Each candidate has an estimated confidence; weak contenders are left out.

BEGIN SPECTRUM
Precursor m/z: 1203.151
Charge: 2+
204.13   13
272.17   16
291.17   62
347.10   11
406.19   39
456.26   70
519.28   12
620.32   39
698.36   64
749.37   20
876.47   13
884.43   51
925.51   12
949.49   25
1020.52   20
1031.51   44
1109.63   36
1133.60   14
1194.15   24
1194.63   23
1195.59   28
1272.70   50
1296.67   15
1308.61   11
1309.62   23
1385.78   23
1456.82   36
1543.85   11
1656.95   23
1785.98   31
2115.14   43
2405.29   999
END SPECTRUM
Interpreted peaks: 204.13: y2 | 291.17: y3 | 406.19: y4 | 519.28: y5 | 620.32: y6 | 749.37: y7 | 949.49: y9 | 1020.52: y10 | 1133.60: y11 | 1296.67: y12 | 876.47: y16 2+ | 925.51: b8 | 1109.63: b10 | 1272.70: b11 | 1385.78: b12 | 1456.82: b13 | 1543.85: b14 | 1656.95: b15 | 1785.98: b16 | 2115.14: b19 | 1194.15: parent-H2O 2+ | 2405.29: parent | 456.26: internal RDIA
Likeliest peptide: LAQLIDRDIAYLASLETIDSGK
ID confidence: very high
Modified residues: none
Chemical formula: C106H177N27O36
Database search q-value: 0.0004
Residues the ladder does not order: L1-D6, R7-D8, I9-A10, G21-K22

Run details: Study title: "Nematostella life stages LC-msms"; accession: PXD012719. The biological material was derived from Nematostella vectensis. Digestion protease: trypsin. Measurements were performed with Q Exactive as the instrument. Note that fragments of known charge are reported as if singly charged.